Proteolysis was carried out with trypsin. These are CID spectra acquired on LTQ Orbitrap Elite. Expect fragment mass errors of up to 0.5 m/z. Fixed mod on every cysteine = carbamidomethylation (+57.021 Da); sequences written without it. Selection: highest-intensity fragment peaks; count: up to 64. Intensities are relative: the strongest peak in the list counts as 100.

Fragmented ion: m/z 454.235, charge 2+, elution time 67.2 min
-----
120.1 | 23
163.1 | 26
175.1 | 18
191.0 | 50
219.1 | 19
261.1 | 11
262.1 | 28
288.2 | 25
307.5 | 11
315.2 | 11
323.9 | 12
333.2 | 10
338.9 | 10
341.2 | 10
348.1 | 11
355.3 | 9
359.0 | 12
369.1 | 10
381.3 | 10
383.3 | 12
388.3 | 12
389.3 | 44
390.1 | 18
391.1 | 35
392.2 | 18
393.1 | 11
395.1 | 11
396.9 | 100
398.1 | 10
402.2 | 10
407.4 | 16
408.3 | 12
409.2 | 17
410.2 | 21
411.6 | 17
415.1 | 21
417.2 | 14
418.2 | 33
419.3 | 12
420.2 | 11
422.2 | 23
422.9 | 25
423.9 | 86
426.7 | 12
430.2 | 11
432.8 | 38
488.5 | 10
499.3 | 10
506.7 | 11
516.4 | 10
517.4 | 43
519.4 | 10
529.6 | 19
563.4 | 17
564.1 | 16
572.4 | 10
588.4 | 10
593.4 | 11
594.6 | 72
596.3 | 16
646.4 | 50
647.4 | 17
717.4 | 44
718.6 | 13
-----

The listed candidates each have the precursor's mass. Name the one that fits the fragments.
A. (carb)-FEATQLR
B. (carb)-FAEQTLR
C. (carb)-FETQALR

Answer B: (carb)-FAEQTLR. Matched ions (b and y): 8 for A, 12 for B and 6 for C.

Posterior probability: 90%
Fragment matches: 120.1 imm(F), 163.1 a1, 175.1 y1, 191.0 b1, 262.1 b2, 288.2 y2, 323.9 y5 2+, 389.3 y3, 391.1 b3, 499.3 y4-H2O, 517.4 y4, 646.4 y5, 647.4 y5 isotope, 717.4 y6, 718.6 y6 isotope